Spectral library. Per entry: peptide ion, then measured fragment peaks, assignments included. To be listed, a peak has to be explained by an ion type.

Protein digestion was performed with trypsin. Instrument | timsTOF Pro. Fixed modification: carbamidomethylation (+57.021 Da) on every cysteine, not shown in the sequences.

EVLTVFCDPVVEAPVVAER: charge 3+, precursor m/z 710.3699
229.114 3 b2
268.162 4 internal APV
335.698 7 y6^2
373.113 4 internal CDP
423.131 13 internal FCD
425.235 13 b4-18
443.245 10 b4
474.262 15 y4
520.187 6 internal FCDP
524.308 13 b5-18
542.312 8 b5
573.333 10 y5
670.384 100 y6
689.380 7 b6
741.422 27 y7
870.466 57 y8
964.443 10 b8
969.536 27 y9
1068.602 6 y10
1165.648 11 y11
Match confidence: confident